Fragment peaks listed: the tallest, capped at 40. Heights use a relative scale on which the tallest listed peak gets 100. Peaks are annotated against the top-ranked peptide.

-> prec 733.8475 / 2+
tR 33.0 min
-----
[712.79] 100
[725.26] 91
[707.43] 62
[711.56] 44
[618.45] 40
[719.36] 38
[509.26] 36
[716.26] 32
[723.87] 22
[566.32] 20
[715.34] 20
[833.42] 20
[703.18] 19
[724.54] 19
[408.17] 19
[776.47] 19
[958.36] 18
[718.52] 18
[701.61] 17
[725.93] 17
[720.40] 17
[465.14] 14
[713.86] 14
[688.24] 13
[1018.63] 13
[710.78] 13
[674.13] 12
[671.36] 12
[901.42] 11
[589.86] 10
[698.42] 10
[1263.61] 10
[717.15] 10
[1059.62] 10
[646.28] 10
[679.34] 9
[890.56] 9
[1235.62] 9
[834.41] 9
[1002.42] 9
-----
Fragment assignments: no assignments
Putative peptide: none found
Observed mass: 1465.680 Da

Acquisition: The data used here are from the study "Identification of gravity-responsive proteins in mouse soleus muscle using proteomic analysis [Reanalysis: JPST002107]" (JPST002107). Origin (species): Mus musculus. Proteomic study of mouse soleus muscle under altered gravity (spaceflight, hypergravity and hindlimb unloading) to find gravity-responsive proteins linked to muscle and bone loss. Muscles from male C57BL/6J mice were analysed against matched controls, and soluble and insoluble protein fractions appear to have been measured separately. The enzyme used for digestion was trypsin. Measured on LTQ Orbitrap Elite (CID). Fragments were measured at unit resolution, so match them within 0.5 m/z.